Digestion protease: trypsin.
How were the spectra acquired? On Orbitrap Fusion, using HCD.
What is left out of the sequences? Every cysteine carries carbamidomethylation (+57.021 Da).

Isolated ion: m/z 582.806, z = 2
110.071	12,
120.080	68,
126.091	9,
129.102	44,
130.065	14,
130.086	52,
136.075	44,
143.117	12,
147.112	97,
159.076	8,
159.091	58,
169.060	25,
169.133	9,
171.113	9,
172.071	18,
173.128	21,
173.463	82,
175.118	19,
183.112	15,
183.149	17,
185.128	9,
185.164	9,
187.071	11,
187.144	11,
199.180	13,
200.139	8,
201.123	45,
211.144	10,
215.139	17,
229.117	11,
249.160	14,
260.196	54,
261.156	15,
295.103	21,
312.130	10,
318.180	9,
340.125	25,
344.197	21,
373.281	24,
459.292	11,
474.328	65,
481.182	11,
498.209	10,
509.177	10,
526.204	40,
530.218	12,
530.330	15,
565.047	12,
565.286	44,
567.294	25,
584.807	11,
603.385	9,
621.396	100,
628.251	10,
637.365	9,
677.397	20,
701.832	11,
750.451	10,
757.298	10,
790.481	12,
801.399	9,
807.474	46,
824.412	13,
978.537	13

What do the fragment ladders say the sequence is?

In neutral form, the 2+ precursor at m/z 582.806 has a mass of 1163.597 Da.

y series (read from the C-terminus; start 19.018, water plus a proton):
y1 147.112: +128.094 = K
y2 260.196: +113.084 = L/I
y3 373.281: +113.085 = L/I
y4 474.328: +101.047 = T
y5 621.396: +147.068 = F
y6 807.474: +186.078 = W
y8 978.537: +171.063 = possibly G + N (order not shown)
The last y ion falls 186.07 short of MH+, which corresponds to possibly W, or A + D, or E + G (order not shown)

Together the steps give [186.07][171.063]WFTLLK, with each open stretch written as its mass. Each L may be isoleucine.

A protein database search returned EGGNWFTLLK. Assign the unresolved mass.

186.07 Da is EG, whose residues add up to 186.064.
171.063 Da is GN, whose residues add up to 171.064.
Calculated mass 1163.598 Da; observed 1163.597 Da.

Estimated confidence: 99%
What each peak is: y5 (621.396) | y1 (147.112) | F immonium (120.080) | y4 (474.328) | W immonium (159.091) | y2 (260.196) | y1-NH3 (130.086) | y6 (807.474) | y1-H2O (129.102) | b5-H2O (526.204) | b4-H2O (340.125) | b2-H2O (169.060) | y3 (373.281) | internal GN (172.071) | internal TL (215.139) | y8 (978.537) | b2 (187.071) | internal TL-CO (187.144) | y5-H2O (603.385) | a2 (159.076)